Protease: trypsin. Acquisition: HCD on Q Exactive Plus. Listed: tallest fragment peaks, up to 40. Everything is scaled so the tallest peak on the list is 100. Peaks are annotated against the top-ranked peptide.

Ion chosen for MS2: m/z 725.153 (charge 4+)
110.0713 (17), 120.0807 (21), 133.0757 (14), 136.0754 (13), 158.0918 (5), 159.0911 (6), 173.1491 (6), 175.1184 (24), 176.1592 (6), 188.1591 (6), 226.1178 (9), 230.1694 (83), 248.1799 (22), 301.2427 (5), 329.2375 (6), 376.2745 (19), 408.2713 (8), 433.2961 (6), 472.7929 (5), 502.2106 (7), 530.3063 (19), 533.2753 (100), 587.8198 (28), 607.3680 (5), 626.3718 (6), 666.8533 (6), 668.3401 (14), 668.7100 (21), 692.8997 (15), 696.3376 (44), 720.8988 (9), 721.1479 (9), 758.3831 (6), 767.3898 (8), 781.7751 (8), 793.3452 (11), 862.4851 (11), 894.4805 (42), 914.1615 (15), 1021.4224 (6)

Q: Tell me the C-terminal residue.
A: Arginine, symbol R.

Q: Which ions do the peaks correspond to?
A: 175.1184: y1+; 894.4805: y8+; 626.3718: y9++; 862.4851: y14++; 329.2375: b1+; 408.2713: b3++; 472.7929: b4++; 530.3063: b5++; 587.8198: b6++; 666.8533: b8++; 767.3898: b10++; 668.7100: b12+++; 158.0918: y1-NH3+; 758.3831: b10-H2O++; 301.2427: a1+; 720.8988: parent-NH3++++; 226.1178: PGA internal; 120.0807: immonium F; 230.1694: whole tag; 721.1479: parent-NH3++++ iso1

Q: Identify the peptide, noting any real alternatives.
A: (tmt)-VK(tmt)EEDDSANSLK(tmt)PGALFFSR (confidence 99%)

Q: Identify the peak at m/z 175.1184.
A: The peak at m/z 175.1184 belongs to y1+, i.e. the last residue (R), charge 1+.

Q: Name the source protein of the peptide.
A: DNA repair protein XRCC1 (Xrcc1, Q60596), residues 177 to 196.

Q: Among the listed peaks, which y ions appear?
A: y1, y8, y9 and y14.